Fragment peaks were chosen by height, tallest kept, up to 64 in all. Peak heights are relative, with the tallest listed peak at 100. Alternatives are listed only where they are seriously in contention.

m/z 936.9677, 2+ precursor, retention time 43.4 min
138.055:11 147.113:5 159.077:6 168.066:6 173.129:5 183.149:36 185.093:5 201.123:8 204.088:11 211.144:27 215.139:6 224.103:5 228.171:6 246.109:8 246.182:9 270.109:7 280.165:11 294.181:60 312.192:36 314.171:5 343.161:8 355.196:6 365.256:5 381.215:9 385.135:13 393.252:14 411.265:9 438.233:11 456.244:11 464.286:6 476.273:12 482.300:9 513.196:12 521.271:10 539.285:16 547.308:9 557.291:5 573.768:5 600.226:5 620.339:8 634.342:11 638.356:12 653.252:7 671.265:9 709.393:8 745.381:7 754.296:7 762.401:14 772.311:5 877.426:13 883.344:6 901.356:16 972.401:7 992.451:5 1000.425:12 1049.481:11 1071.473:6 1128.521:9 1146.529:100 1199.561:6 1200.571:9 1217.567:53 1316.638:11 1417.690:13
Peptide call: TGSPLTVAPGN(deam)DQSATEVK, 99%
Precursor mass error: +5.1 ppm
Explained intensity: 77%
Cleavages seen: 16 of 18
Source protein: SH3-containing GRB2-like protein 3-interacting protein 1 (SGIP1, A0ABI7Z037)
Protein's organism: Felis catus
Residues whose order the peaks leave open: T1-G2, T16-E17
Annotated peaks:
1146.529 y11
294.181 int. PLT-H2O
1217.567 y12
183.149 int. PL-CO
312.192 int. PLT
211.144 int. PL
539.285 b6-H2O
762.401 y7
877.426 y8
1417.690 y14
385.135 int. PGN(deam)D
476.273 y4
638.356 b7-H2O
513.196 int. PGN(deam)DQ
634.342 y6
1316.638 y13
438.233 b5-H2O
1049.481 y10
456.244 b5
1200.571 y12-H2O M+1
547.308 y5
482.300 int. PLTVA
1128.521 y11-H2O
246.182 y2
709.393 b8-H2O
246.109 b3
343.161 b4
201.123 int. TV
745.381 y7-NH3
270.109 int. PGN(deam)
1199.561 y12-H2O
159.077 b2
355.196 int. GSPL
215.139 int. LT
228.171 y2-H2O
573.768 y11^2+
185.093 int. SP
600.226 int. PGN(deam)DQS
147.113 y1
992.451 y9
173.129 int. TV-CO
557.291 b6

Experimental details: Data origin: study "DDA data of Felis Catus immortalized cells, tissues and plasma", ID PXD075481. Origin (species): Felis catus. The digestion used trypsin. Spectra from Q Exactive HF, fragmentation method HCD.